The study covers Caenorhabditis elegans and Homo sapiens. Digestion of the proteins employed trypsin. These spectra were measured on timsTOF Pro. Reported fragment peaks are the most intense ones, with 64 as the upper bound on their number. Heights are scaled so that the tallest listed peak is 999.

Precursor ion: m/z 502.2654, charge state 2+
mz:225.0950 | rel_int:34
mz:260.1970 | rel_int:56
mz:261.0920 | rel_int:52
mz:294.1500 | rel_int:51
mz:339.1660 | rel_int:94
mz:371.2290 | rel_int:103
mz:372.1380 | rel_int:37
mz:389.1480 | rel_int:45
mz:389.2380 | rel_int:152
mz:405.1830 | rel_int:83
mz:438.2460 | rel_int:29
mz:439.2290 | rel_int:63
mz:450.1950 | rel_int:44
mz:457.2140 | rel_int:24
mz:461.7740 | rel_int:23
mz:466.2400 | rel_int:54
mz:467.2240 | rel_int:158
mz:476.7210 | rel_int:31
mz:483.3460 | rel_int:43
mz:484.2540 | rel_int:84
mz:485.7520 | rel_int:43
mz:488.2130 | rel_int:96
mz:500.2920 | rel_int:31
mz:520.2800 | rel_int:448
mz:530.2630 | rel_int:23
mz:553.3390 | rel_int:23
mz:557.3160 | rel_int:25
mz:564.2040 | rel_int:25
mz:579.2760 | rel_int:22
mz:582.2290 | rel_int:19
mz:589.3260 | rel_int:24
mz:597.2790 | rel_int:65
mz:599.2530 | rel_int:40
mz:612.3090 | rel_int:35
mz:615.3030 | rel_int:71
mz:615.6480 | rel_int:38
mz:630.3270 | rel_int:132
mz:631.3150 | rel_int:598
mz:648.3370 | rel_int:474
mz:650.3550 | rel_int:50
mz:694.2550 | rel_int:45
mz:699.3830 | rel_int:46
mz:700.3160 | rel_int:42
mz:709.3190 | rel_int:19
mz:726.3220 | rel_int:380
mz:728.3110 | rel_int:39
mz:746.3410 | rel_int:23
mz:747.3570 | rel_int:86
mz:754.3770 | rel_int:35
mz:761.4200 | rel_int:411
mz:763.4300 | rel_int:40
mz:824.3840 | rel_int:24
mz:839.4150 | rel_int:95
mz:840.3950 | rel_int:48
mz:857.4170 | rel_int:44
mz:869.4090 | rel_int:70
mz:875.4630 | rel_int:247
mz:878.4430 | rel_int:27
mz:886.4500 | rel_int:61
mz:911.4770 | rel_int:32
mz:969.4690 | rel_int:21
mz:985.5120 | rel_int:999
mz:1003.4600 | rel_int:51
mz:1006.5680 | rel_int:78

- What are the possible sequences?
  QNLQMEIK
How sure: 99%

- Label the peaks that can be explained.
  260.1970 = y2, 389.2380 = y3, 520.2800 = y4, 648.3370 = y5, 761.4200 = y6, 875.4630 = y7, 484.2540 = b4, 857.4170 = b7, 371.2290 = y3-H2O, 630.3270 = y5-H2O, 631.3150 = y5-NH3, 225.0950 = b2-H2O, 339.1660 = b3-NH3, 466.2400 = b4-H2O, 467.2240 = b4-NH3, 597.2790 = b5-H2O, 726.3220 = b6-H2O, 839.4150 = b7-H2O, 840.3950 = b7-NH3, 261.0920 = int(ME), 389.1480 = int(QME)

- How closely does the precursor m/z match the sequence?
  Calculated m/z: 502.2657; error: -0.6 ppm.

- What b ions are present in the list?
  b4 and b7.